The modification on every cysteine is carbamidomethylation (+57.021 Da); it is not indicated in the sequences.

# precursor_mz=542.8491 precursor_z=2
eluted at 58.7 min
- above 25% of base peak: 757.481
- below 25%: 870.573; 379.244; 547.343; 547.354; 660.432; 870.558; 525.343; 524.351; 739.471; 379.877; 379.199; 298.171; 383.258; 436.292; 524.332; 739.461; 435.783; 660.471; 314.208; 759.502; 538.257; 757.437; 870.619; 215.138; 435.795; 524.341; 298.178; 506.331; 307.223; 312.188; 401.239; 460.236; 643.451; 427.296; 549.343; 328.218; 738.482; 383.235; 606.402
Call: TLLPISLLSK
Confidence: secure
Molecular formula: C51H93N11O14
Monoisotopic mass: 1083.6903 Da
Mass error: -6.2 ppm
Intensity explained: 67%
Bonds covered: 5 of 9
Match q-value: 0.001
Protein match: N(4)-bis(Aminopropyl)spermidine synthase (NEF87_000160, A0ABY6HK21)
Protein positions: 43-52
Stretches of unproven order: T1-L2, S6-L7, L8-K10
Marked peaks: [(547.34, "y5"), (660.43, "y6 +I"), (757.48, "y7 +P"), (379.24, "y7++"), (870.57, "y8 +L"), (435.78, "y8++"), (215.14, "b2 +TL"), (328.22, "b3 +L"), (738.48, "b7"), (739.47, "y7-H2O"), (298.18, "internal PIS"), (314.21, "internal ISL"), (401.24, "internal SLLS"), (524.34, "internal PISLL")]

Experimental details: Species: Candidatus Lokiarchaeum ossiferum. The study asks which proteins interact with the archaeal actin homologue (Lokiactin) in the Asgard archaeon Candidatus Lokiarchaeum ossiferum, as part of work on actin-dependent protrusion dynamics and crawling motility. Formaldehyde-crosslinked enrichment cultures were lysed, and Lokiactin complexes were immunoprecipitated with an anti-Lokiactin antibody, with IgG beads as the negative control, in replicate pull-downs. Sample conditions: material: formaldehyde-crosslinked cell lysate; treatment: anti-Lokiactin antibody pull-down; extract: immunoprecipitation, on-bead digest. The peptides come from proteins digested with trypsin. These spectra were measured on timsTOF HT.